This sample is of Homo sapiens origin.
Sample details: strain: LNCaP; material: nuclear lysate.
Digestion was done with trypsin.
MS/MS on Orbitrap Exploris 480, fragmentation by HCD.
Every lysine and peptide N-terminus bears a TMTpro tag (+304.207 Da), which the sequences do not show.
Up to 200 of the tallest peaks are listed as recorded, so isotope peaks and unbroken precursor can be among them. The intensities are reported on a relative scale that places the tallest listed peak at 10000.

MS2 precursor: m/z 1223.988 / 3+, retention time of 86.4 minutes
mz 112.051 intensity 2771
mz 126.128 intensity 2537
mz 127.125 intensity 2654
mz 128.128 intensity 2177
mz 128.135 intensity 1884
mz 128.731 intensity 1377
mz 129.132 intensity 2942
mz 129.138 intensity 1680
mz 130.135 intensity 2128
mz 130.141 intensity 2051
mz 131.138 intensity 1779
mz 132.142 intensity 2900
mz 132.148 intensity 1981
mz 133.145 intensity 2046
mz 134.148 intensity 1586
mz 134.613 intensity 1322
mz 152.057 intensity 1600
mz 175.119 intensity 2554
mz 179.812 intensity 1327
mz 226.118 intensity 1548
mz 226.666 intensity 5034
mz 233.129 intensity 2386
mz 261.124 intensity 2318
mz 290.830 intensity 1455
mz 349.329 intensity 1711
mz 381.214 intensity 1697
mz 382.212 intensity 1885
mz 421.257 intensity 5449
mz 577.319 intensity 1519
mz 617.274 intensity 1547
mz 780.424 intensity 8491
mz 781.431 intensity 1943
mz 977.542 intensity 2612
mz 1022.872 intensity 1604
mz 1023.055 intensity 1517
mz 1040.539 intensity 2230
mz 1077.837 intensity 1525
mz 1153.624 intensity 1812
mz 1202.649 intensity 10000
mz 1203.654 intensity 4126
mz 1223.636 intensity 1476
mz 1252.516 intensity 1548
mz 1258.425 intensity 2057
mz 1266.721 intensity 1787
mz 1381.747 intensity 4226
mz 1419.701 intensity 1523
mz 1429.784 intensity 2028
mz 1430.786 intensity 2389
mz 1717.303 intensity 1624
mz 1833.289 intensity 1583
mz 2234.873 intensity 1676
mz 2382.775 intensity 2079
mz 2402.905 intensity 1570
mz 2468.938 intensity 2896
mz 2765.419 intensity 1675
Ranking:
* M[Oxidation]LSQPYLLDPSITLGQYVQPQGVSVVDFVR (prob. 90%)
Elemental formula: C161[13C]7H266N38[15N]2O49S; Monoisotopic mass: 3668.9449 Da; Bond coverage: 10 of 29; Source protein: Elongation factor Ts, mitochondrial (TSFM, P43897); Location: 283-312; Neutral mass: 3668.942 Da
Peaks accounted for: 1202.65 [y11], 780.42 [b4], 421.26 [y3], 1381.75 [b9], 1203.65 [y11 13C], 129.13 [reporter ion], 132.14 [reporter ion], 127.13 [reporter ion], 977.54 [y9], 175.12 [y1], 126.13 [reporter ion], 1430.79 [y13 13C], 233.13 [internal-PY-CO], 261.12 [internal-PY], 1040.54 [b6], 128.13 [reporter ion], 130.14 [reporter ion], 130.14 [reporter ion], 133.15 [reporter ion], 1429.78 [y13], 132.15 [reporter ion], 781.43 [b4 13C], 382.21 [internal-PQGV], 128.14 [reporter ion], 1153.62 [b7], 1266.72 [b8], 131.14 [reporter ion], 129.14 [reporter ion], 134.15 [reporter ion], 226.12 [internal-QP]